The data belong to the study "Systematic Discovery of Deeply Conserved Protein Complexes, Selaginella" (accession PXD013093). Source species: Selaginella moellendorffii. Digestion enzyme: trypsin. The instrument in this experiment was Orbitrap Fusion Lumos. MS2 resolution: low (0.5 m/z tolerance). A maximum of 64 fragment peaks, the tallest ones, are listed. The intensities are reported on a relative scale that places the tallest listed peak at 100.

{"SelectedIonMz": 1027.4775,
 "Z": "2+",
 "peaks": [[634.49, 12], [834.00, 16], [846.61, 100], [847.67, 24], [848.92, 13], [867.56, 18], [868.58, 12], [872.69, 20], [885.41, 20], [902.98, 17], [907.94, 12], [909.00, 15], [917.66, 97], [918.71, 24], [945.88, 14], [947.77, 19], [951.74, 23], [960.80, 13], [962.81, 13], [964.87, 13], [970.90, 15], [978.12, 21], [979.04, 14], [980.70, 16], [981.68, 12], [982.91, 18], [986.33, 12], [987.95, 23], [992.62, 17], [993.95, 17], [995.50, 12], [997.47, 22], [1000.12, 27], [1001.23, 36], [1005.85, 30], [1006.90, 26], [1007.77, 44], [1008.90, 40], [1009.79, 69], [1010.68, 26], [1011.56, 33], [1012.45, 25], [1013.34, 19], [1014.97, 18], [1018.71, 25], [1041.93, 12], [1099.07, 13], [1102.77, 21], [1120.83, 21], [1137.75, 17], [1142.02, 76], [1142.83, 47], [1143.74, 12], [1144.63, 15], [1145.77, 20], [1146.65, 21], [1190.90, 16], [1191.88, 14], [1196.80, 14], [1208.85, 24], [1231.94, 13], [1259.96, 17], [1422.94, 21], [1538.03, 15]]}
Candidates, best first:
1) QQFLDYNDIAPDETTAGR (confidence 0.90)
Modifications: none
Chemical formula: C88H132N24O33
Theoretical neutral mass: 2052.9389 Da
Precursor mass error: +0.8 ppm
Share of listed intensity explained: 26%
Bond coverage: 7 of 17
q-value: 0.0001
Source protein: Endonuclease/exonuclease/phosphatase domain-containing protein (SELMODRAFT_418021, D8S4E6)
Protein positions: 133-150
Order not shown by the fragments: Q1-L4, D8-I9, P11-D12, E13-R18
Fragment assignments: 634.49 [y6]; 846.61 [y8]; 917.66 [y9]; 1145.77 [y11]; 1259.96 [y12]; 1422.94 [y13]; 1538.03 [y14]; 1137.75 [b9]; 1208.85 [b10]; 1018.71 [p-H2O^2]; 847.67 [y8 iso1]; 918.71 [y9 iso1]